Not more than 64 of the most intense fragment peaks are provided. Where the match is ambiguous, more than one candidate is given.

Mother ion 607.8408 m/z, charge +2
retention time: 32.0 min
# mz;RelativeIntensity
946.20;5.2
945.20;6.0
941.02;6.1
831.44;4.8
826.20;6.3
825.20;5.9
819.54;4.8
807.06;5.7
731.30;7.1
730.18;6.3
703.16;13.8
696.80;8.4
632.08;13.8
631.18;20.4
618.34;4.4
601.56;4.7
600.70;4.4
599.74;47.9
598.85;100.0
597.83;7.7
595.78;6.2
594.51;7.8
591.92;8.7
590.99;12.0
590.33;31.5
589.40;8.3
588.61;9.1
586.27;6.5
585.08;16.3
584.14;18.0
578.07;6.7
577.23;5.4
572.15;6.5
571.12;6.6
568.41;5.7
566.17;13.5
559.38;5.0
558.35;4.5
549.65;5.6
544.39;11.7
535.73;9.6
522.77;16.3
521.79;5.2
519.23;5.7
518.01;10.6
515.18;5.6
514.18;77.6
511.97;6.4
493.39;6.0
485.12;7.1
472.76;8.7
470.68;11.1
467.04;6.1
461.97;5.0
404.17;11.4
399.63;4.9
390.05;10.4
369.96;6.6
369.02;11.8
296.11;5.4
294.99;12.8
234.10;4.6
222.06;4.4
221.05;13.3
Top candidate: VAVNTVIQNEK 99%
Modified residues: none
Chemical formula: C52H91N15O18
Explained intensity: 29%
Bond coverage: 6 of 10
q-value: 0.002
Neutral mass: 1213.667 Da
Order not fixed by the main ion series: V1-A2, V3-N4, N9-K11
Identified fragments: 390.05 [y3] | 467.04 [b5-18] | 485.12 [b5] | 518.01 [y4] | 522.77 [y9(2+)] | 566.17 [b6-18] | 584.14 [b6] | 598.85 [precursor-18(2+)] | 631.18 [y5] | 730.18 [y6] | 825.20 [b8] | 831.44 [y7]

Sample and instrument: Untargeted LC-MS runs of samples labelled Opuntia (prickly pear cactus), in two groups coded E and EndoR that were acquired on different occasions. The sample was digested using trypsin. Fragmentation used: CID. MS2 resolution: low (0.5 m/z tolerance).